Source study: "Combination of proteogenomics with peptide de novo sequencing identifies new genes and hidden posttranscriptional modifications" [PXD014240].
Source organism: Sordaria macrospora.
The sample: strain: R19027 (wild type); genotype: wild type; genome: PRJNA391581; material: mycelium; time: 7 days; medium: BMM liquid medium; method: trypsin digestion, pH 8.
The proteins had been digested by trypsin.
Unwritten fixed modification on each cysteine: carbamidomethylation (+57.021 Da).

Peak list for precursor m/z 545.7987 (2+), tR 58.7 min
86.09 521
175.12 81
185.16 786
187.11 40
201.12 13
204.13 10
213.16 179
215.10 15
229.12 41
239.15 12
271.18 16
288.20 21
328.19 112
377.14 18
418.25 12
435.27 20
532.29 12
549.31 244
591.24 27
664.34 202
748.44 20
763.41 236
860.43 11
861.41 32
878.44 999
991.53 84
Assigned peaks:
175.12  y1
185.16  a2
187.11  internal DV-CO
201.12  internal ID-CO
213.16  b2
215.10  internal DV
229.12  internal ID
271.18  y2-NH3
288.20  y2
328.19  b3
377.14  internal DNF
418.25  y3-NH3
435.27  y3
532.29  y4-NH3
549.31  y4
664.34  y5
763.41  y6
860.43  y7-H2O
861.41  y7-NH3
878.44  y7
991.53  y8
Putative IDs:
1) VIDVDNFIR, probability 99%
Modified residues: none
Molecular formula: C49H79N13O15
Monoisotopic mass: 1089.5819 Da
Explained intensity: 84%
Bond coverage: 8 of 8
Species: Sordaria macrospora
Measured neutral mass: 1089.583 Da
Residues the ladder does not order: none